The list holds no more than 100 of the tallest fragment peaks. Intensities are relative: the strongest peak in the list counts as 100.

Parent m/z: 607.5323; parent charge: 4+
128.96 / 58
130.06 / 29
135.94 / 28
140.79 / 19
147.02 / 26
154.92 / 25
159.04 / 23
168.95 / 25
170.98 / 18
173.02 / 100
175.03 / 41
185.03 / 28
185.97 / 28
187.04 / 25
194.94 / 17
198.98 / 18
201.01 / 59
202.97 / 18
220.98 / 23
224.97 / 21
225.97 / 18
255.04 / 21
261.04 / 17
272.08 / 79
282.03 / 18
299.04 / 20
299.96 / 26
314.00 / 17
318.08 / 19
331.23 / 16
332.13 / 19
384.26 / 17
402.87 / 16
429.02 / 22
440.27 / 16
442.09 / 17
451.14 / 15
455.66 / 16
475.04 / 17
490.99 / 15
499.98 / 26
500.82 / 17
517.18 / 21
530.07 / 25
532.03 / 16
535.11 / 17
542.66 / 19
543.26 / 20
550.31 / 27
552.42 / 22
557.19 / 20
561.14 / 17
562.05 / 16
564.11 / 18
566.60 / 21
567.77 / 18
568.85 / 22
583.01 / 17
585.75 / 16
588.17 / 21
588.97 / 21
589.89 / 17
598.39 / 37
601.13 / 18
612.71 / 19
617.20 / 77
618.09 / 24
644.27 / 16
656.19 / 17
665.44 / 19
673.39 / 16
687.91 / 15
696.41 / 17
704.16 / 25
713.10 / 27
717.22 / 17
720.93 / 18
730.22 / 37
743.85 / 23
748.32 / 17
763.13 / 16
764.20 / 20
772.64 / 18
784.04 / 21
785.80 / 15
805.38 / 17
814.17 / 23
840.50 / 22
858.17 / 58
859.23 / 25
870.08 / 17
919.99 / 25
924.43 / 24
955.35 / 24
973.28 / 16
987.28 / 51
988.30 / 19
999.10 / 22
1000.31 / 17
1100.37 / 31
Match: AEDSDATGHEWKLEGALSEEPR
Assignment confidence: almost certain
Modifications: none | Chemical formula: C102H155N29O40 | Calculated mass: 2426.0986 Da | Error: +0.6 ppm | Intensity explained: 32% | Backbone bonds with an ion: 12 of 21 | Organism: Homo sapiens | Precursor neutral mass: 2426.100 Da
Ions assigned:
  173.02 a2
  272.08 y2
  617.20 y5
  201.01 b2
  858.17 y8
  987.28 y9
  175.03 y1
  730.22 y6
  1100.37 y10
  499.98 b5-18
  919.99 y16^2
  530.07 y4
  859.23 y8+i
  955.35 y17^2
  618.09 y5+i
  159.04 Imm-W
  588.97 b6
  988.30 y9+i
  720.93 b13^2
  402.87 b4

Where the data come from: Organism of origin: Homo sapiens. Sample conditions: run type: fraction series; material: subcutaneous adipose tissue; fraction: gel slice 1. Peptides were produced with trypsin as the protease. The experiment used Orbitrap Fusion Lumos as its mass spectrometer. Fragments were measured at unit resolution, so match them within 0.5 m/z.